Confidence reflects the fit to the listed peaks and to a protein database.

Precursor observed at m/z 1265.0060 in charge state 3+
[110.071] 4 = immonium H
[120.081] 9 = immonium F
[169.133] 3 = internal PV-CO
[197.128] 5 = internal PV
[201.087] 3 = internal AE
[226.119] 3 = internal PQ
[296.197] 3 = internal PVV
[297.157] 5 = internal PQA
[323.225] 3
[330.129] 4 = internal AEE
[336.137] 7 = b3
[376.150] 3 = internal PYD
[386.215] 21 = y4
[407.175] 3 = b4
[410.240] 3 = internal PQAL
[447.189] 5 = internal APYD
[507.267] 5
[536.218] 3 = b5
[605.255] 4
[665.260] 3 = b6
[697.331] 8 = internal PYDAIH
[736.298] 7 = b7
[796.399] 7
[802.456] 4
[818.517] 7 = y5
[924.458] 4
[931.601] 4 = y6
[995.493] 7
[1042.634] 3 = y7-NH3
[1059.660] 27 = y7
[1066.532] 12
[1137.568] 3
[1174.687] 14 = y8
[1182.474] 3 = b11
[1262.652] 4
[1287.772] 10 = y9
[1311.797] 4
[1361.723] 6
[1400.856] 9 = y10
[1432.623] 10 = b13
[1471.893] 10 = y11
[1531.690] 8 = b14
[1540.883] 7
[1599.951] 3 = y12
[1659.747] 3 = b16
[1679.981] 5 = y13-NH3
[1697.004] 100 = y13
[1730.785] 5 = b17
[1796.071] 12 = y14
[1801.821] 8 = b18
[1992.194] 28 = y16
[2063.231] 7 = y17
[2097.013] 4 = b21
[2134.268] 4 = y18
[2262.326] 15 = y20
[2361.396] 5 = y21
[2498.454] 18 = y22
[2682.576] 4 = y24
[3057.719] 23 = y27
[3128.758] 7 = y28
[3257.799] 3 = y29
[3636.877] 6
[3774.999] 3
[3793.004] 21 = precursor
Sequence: MGFAEEAPYDAIHVGAAAPVVPQALIDQLK(+304.21)PGGR (secure)
Chemical formula: C165[13C]7H271N43[15N]2O49S | Calculated monoisotopic mass: 3791.9994 Da | Share of listed intensity explained: 86% | Bonds covered: 24 of 33 | From protein: Protein-L-isoaspartate(D-aspartate) O-methyltransferase (Pcmt1, P22062)

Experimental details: Species of origin: Rattus norvegicus. Recorded for this sample: material: hippocampus; time: young adult (8 weeks old at start); tmt mix: ethanol gavage and water gavage rats; fraction: 5. Proteins were subjected to digestion with trypsin. These spectra were measured on Q Exactive HF.